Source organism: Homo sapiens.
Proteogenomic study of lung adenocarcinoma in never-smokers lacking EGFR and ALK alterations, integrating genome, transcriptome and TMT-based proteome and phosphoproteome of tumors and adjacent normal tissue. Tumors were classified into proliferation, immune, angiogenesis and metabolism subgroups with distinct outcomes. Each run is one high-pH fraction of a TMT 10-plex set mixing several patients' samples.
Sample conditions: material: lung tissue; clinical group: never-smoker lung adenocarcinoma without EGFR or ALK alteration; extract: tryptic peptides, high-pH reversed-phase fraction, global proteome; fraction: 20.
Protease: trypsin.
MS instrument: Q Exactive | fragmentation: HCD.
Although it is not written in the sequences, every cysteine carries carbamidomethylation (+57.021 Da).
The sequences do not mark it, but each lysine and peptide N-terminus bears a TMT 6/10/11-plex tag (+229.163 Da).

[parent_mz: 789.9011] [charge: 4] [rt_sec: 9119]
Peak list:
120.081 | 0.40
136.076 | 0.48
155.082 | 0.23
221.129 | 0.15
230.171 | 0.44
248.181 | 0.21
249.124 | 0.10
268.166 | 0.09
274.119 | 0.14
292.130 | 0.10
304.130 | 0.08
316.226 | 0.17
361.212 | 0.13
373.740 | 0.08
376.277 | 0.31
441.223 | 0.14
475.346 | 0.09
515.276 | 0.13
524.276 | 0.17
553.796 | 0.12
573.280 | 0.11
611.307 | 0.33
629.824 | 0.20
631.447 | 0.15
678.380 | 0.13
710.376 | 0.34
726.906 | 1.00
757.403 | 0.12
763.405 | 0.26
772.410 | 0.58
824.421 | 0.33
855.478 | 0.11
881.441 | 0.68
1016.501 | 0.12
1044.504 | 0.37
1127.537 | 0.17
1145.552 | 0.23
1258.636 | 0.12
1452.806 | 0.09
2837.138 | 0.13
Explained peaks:
- 376.277: y1
- 475.346: y2
- 631.447: y3
- 316.226: y3^2
- 373.740: y4^2
- 553.796: y7^2
- 361.212: b1
- 524.276: b2
- 611.307: b3
- 710.376: b4
- 824.421: b5
- 881.441: b6
- 1044.504: b7
- 1145.552: b8
- 1127.537: b8-H2O
- 155.082: int PG
- 221.129: int TF-CO
- 249.124: int TF
- 268.166: int LPG
- 274.119: int FGS-H2O
- 292.130: int FGS
- 120.081: F immonium
- 136.076: Y immonium
- 230.171: tag ion
Sequence: MYSVNGYTFGSLPGLSM(ox)CAEDRVK 90%
Chemical formula: C132[13C]8H220N32[15N]2O42S3
Theoretical neutral mass: 3155.5496 Da
Mass error: +8.1 ppm
Explained intensity: 62%
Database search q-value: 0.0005
Protein: Ceruloplasmin (CP, P00450)
Taxon: Homo sapiens